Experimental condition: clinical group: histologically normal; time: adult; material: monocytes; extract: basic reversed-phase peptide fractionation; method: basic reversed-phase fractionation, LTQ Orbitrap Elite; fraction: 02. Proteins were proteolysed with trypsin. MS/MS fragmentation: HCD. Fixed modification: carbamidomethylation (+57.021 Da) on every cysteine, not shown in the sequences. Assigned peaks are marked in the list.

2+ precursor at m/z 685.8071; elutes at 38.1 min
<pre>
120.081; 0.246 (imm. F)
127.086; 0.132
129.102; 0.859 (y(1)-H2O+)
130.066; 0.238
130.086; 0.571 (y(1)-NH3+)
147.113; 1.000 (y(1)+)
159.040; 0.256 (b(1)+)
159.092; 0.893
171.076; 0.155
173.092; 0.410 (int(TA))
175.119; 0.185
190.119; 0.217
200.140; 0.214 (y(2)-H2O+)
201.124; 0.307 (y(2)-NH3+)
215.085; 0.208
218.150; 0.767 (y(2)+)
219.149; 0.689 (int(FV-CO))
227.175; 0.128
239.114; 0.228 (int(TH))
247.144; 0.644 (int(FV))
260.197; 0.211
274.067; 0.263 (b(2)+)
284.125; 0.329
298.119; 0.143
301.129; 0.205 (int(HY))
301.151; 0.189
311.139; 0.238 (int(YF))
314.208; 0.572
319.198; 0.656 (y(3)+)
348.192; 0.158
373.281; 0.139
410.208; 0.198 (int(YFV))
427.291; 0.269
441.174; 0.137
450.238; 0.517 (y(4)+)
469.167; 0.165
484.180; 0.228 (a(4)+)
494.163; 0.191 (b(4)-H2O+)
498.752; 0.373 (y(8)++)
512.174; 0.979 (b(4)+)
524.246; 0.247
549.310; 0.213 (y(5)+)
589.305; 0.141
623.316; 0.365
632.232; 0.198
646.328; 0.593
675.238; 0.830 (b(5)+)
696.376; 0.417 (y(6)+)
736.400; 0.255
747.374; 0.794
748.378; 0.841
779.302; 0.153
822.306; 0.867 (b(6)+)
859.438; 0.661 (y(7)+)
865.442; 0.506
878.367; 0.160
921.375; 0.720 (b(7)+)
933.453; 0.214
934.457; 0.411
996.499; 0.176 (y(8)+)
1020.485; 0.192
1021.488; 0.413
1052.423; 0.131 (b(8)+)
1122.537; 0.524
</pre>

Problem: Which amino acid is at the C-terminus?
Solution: Lysine (K).

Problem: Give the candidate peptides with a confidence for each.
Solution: {"[+43.0058]-DDTHYFVMTAK": "secure, 99%"}

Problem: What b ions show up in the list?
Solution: b1, b2, b4, b5, b6, b7 and b8.

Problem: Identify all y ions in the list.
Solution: y1, y2, y3, y4, y5, y6, y7 and y8.